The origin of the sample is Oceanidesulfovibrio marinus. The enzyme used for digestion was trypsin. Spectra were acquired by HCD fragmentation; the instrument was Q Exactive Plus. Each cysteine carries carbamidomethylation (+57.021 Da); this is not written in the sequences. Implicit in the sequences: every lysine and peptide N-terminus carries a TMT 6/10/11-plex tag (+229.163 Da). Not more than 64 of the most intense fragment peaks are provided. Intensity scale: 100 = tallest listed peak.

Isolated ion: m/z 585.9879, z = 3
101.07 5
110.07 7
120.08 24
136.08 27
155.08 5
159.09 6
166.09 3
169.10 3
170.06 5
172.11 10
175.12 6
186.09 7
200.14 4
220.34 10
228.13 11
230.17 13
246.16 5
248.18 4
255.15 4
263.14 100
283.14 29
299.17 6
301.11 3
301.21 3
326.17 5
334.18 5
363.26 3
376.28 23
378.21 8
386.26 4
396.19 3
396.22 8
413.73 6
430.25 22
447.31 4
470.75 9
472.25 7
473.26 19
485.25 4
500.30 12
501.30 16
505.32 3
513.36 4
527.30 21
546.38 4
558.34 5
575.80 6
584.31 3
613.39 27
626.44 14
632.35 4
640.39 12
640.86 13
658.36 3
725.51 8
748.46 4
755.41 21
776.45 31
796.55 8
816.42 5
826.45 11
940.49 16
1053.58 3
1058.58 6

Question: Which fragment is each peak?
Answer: y1 +F (166.09), y2 +P (263.14), y3 +A (334.18), b1 +A (301.21), b2 +E (430.25), b4 +PL (640.39), b5 +D (755.41), b6 +A (826.45), b7 +N (940.49), b8 +L (1053.58), int ANL (299.17), int DAN (301.11), int PLD (326.17), imm. F (120.08), intact tag (230.17)

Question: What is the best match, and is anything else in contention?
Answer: AEPLDANLNLAAAPF (confidence 0.99)

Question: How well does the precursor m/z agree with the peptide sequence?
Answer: By calculation the m/z is 585.9875, which means an error of +0.7 ppm.

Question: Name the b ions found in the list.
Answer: b1, b2, b4, b5, b6, b7 and b8.

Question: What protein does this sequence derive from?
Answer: YnbE family lipoprotein (E8L03_02085, A0ABX6NDG0), residues 35 to 49; it is shared, with other genes numbering 1.